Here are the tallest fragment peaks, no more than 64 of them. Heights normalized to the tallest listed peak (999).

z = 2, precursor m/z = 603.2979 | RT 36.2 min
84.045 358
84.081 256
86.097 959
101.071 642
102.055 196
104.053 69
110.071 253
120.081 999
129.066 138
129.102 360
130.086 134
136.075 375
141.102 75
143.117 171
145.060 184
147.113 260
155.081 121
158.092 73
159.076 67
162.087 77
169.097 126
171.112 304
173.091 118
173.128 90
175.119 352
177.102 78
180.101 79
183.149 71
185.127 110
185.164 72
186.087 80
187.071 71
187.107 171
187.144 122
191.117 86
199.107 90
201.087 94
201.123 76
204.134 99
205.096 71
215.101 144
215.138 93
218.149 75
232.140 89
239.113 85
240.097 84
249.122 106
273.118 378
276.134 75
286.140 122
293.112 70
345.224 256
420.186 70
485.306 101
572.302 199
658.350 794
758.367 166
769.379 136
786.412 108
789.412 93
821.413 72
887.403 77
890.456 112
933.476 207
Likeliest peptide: SGQFQPTDLGR 99%
PTMs: none
Elemental formula: C51H80N16O18
Mass error: -2.0 ppm
Matched intensity: 48%
Bond coverage: 7 of 10
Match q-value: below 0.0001
Protein match: Helicase C-terminal domain-containing protein (PANT1444_LOCUS15774, A0A7S0F2S2)
Taxon: Phaeocystis antarctica
Measured neutral mass: 1204.581 Da
Fragment ions: {"imm(F)": 120.081, "imm(L/I)": 86.097, "y6": 658.350, "imm(Q)": 101.071, "b3": 273.118, "imm(Q-NH3)": 84.045, "y1": 175.119, "y3": 345.224, "y8": 933.476, "b2": 145.060, "y7-NH3": 769.379, "int DLG": 286.140, "y7": 786.412, "y2": 232.140, "y1-NH3": 158.092, "b4": 420.186}

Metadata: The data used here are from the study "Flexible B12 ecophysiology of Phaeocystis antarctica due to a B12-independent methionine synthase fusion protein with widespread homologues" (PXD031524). Sampled organism(s): Phaeocystis antarctica. Protease for the digest: trypsin. MS used: Q Exactive.